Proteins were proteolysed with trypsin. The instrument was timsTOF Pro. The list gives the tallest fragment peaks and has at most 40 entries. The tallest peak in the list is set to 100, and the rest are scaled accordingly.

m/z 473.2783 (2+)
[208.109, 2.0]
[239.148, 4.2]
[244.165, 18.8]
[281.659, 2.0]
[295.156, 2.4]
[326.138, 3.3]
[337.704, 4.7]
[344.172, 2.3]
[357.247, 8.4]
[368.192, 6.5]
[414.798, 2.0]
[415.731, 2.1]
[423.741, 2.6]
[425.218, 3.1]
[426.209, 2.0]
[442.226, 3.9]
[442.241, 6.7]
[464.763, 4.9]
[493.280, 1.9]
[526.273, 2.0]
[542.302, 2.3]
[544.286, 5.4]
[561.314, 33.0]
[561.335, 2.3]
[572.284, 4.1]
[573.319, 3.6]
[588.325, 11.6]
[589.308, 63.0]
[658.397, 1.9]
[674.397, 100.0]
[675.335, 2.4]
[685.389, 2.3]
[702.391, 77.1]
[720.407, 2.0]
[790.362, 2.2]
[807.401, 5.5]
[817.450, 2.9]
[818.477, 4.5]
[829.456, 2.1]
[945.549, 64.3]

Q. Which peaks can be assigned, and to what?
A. 239.148 -> b2-NH3+; 244.165 -> y2+; 295.156 -> b5++; 357.247 -> y3+; 368.192 -> b3-NH3+; 423.741 -> y7++; 425.218 -> b4-NH3+; 442.241 -> b4+; 464.763 -> prec-NH3++; 561.314 -> a5+; 561.335 -> y5+; 572.284 -> b5-NH3+; 589.308 -> b5+; 674.397 -> a6+; 702.391 -> b6+; 829.456 -> y7-NH3+; 945.549 -> prec+

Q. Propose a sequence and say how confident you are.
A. VREGFLPK - 95%

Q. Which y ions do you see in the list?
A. y2, y3, y5 and y7.

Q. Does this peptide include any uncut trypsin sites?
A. The peptide has 1, after R2.